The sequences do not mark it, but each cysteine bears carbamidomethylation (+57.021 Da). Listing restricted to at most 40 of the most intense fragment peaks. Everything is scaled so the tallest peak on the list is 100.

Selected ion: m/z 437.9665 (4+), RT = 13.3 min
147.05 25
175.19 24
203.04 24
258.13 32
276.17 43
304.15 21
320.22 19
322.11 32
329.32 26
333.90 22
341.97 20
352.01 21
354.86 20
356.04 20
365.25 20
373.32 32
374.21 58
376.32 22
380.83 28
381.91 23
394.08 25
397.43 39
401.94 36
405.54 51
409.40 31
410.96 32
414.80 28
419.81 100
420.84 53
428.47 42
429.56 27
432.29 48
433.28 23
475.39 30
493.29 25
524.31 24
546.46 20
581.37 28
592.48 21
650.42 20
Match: QEHEGRHKPGSTETR
Estimated confidence: 0.99
Modified residues: none
Chemical formula: C70H113N27O26
Calculated monoisotopic mass: 1747.8350 Da
Precursor mass error: +1.1 ppm
Intensity explained: 21%
Cleavages seen: 7 of 14
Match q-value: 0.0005
Observed mass: 1747.837 Da
Interpreted peaks:
  175.19 y1
  258.13 b2
  276.17 y2
  374.21 y7++
  409.40 y11+++
  524.31 b4
  581.37 b5
  650.42 y6

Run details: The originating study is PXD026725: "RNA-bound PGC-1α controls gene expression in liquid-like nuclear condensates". Sampled organism(s): Mus musculus. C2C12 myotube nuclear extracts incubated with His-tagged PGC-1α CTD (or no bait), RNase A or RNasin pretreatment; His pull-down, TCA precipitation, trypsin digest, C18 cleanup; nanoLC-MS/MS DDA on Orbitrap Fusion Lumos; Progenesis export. Protease used: trypsin. Fragment masses are of low resolution, good to about 0.5 m/z.